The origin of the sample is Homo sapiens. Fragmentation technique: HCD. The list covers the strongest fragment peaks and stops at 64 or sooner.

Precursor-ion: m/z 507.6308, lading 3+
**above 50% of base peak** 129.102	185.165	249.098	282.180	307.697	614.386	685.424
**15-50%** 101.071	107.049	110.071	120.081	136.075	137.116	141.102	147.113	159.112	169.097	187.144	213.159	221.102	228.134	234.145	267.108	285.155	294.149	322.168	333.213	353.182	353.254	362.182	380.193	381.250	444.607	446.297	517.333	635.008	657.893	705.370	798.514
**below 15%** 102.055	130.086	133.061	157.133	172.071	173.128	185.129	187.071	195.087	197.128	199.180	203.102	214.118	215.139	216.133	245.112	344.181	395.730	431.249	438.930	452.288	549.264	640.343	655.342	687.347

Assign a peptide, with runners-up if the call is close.
EHINKTIAPALVSK (99%)

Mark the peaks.
mz,ion
102.06,a1
110.07,imm. H
129.10,y1-H2O
130.09,y1-NH3
147.11,y1
215.14,y4-NH3^2
216.13,y2-H2O
234.15,y2
249.10,b2-H2O
267.11,b2
282.18,int. IAP
307.70,y6^2
333.21,y3
362.18,b3-H2O
380.19,b3
381.25,int. PALV
446.30,y4
517.33,y5
614.39,y6
685.42,y7
705.37,b6-H2O
798.51,y8

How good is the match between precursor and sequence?
m/z (calc) = 507.6314; error = -1.1 ppm.